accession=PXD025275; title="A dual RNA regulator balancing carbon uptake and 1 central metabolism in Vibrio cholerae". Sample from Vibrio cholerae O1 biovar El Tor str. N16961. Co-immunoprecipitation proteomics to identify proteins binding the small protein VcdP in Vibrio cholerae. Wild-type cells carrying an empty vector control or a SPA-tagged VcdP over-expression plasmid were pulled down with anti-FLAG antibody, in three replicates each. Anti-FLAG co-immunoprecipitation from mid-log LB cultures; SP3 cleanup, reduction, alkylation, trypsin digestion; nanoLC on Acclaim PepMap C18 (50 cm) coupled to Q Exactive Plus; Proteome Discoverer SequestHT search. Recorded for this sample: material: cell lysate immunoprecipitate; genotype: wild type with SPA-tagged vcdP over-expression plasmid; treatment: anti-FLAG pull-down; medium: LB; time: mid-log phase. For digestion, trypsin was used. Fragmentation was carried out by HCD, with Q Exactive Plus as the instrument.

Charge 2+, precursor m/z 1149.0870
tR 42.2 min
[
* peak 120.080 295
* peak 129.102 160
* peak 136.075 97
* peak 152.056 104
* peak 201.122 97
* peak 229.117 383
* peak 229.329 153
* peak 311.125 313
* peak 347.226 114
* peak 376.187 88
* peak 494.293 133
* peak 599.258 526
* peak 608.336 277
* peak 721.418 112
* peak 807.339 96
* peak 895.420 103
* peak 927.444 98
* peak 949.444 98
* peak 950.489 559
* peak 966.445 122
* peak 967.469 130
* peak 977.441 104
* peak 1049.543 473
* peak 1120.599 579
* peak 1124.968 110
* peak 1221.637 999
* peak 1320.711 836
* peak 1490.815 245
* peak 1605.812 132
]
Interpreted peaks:
| m/z | ion |
|---|---|
| 347.226 | y3+ +SLK |
| 494.293 | y4+ +F |
| 608.336 | y5+ +N |
| 721.418 | y6+ +L |
| 950.489 | y8+ +ND |
| 1049.543 | y9+ +V |
| 1120.599 | y10+ +A |
| 1221.637 | y11+ +T |
| 1320.711 | y12+ +V |
| 1490.815 | y14+ +GI |
| 1605.812 | y15+ +D |
| 229.117 | b2+ +VE |
| 376.187 | b3+ +F |
| 807.339 | b7+ |
| 977.441 | b9+ +GI |
| 129.102 | y1-H2O+ |
| 201.122 | a2+ |
| 120.080 | F immonium |
Likeliest peptide: VEFSTQDGIVTAVNDLNFSLK 99%
PTMs: none
Molecular formula: C102H161N25O35
Error: +0.3 ppm
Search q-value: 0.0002
Protein match: Oligopeptide ABC transporter, ATP-binding protein (VC_1094, Q9KT11)
Location: 12-32
Measured neutral mass: 2296.159 Da
Order not fixed by the main ion series: V1-E2, S4-Q6, G8-I9, N14-D15, S19-K21